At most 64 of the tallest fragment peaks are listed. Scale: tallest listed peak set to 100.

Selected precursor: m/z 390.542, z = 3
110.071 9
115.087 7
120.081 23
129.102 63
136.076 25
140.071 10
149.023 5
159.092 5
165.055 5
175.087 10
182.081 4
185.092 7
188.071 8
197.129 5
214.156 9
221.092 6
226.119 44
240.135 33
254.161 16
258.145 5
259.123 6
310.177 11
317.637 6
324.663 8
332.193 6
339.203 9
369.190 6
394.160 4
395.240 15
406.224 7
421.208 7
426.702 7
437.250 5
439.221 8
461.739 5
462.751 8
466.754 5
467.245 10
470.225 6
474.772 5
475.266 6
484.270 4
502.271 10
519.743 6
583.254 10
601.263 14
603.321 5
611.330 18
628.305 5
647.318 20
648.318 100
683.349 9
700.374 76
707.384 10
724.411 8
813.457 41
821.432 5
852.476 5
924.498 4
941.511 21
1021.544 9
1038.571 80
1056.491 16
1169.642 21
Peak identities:
332.19,y3
339.20,internal PQI
369.19,internal PRD
462.75,y8-NH3 2+
603.32,y5
611.33,internal PRDNK
683.35,y6-NH3
700.37,y6
707.38,internal PQIPRD
813.46,y7
924.50,y8-NH3
941.51,y8
1021.54,y9-NH3
1038.57,y9
Possible identities:
1. MPQIPRDNKA [confident, 99%]
Formula: C49H84N16O15S

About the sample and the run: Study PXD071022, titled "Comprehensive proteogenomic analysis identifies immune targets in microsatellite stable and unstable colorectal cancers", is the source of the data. Species: Homo sapiens. The workflow contained no protease digestion step. Tandem mass spectra were obtained on Orbitrap Ascend.